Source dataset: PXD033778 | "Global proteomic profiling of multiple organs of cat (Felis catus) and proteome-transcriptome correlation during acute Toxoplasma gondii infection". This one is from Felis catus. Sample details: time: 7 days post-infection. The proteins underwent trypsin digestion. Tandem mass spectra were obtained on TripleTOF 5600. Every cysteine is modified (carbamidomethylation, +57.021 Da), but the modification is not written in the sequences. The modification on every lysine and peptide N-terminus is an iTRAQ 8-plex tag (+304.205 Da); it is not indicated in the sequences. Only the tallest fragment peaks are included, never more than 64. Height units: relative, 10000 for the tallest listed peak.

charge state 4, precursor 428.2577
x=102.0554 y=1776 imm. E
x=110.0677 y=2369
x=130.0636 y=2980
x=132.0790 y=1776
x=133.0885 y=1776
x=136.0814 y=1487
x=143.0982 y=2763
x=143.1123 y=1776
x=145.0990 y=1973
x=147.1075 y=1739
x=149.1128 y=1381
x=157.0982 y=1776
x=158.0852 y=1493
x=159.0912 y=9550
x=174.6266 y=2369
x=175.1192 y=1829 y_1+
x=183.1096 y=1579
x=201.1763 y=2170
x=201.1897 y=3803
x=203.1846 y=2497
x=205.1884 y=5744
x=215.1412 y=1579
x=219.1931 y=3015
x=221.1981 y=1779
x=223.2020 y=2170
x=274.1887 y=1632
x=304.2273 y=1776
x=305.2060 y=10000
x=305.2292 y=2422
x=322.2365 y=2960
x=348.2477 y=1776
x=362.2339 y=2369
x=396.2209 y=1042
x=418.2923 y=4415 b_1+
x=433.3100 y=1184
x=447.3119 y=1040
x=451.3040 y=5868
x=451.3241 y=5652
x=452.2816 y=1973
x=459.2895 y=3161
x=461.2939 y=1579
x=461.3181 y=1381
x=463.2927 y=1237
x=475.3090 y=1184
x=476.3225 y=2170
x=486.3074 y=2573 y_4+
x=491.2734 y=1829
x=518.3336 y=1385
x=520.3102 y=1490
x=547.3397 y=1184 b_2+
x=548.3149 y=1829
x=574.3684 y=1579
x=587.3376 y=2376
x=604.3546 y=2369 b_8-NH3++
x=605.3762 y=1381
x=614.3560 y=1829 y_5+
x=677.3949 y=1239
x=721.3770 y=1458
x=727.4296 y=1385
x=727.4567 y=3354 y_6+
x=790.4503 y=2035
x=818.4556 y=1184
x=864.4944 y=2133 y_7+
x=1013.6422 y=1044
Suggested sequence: LELSVHLQPITR - 90%
Mods: only the fixed ones; Formula: C70[13C]7H132N21[15N]O21; Share of listed intensity explained: 14%; Bond coverage: 7 of 11; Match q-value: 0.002; Protein match: U5 small nuclear ribonucleoprotein 200 kDa helicase (SNRNP200, A0ABI7YFE0); Protein positions: 1184-1195